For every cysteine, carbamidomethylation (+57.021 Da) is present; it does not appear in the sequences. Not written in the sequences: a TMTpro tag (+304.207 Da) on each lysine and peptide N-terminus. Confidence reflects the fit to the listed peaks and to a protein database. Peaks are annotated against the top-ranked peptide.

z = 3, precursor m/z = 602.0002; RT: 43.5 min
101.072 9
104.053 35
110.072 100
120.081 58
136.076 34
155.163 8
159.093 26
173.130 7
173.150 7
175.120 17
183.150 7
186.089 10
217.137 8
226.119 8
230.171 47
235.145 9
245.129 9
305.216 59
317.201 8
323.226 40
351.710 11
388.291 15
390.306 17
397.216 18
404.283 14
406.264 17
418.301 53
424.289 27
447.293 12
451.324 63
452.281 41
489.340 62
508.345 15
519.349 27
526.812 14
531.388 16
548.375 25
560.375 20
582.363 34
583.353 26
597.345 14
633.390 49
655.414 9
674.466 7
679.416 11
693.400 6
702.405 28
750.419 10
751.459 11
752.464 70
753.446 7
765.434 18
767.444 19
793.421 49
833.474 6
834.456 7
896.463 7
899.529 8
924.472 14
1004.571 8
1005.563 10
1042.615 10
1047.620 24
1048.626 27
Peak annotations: {"101.072": "Q immonium", "104.053": "M immonium", "305.216": "cleaved tag", "406.264": "b1", "451.324": "y1", "519.349": "b2", "582.363": "y2", "633.390": "b3", "693.400": "y3-NH3", "750.419": "y4-NH3", "765.434": "a4", "767.444": "y4", "793.421": "b4", "924.472": "b5"}
Peptide candidates:
  TLNCMIGQMK	confident, 99%
Modified residues: only the fixed ones
Theoretical neutral mass: 1802.9702 Da
Error: +4.7 ppm
Bond coverage: 8 of 9
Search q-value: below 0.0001
From protein: Exocyst complex component 5 (Exoc5, Q3TPX4)
Location: 539-548
Residues the ladder does not order: G7-Q8

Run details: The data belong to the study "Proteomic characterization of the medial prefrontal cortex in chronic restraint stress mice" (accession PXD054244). The sample is from Mus musculus. Experimental condition: material: medial prefrontal cortex. Proteins were digested with trypsin. The instrument was Orbitrap Fusion Lumos.